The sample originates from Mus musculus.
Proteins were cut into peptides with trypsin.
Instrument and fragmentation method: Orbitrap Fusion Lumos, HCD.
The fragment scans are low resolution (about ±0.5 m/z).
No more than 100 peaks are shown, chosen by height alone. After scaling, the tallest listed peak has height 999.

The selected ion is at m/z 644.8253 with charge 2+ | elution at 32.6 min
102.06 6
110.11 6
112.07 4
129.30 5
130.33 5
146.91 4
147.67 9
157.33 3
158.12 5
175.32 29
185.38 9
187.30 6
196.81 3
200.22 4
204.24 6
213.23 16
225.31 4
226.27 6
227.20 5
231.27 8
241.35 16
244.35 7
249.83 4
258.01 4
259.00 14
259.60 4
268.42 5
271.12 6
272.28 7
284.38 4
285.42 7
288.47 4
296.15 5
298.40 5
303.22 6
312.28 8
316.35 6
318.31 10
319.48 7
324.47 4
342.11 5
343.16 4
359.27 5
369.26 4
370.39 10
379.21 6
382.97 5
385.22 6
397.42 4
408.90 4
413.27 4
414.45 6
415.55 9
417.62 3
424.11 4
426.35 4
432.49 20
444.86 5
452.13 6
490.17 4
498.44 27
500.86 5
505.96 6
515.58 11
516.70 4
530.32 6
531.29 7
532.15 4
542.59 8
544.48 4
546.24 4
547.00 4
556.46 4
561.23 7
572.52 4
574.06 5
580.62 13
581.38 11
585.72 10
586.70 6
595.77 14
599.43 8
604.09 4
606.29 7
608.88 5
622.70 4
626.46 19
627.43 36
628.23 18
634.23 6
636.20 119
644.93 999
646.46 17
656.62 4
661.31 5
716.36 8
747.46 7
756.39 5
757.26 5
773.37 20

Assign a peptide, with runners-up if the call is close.
  QRQEGEAMALR [99%]

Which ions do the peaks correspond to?
- 175.32: y1
- 359.27: y3
- 747.46: y7
- 413.27: b3
- 599.43: b5
- 385.22: a3
- 636.20: parent-H2O 2+

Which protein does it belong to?
Rootletin (Crocc, Q8CJ40), residues 1814 to 1824.

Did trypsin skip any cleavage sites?
The sequence shows 1: after R2.

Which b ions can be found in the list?
b3 and b5.

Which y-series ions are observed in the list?
y1, y3 and y7.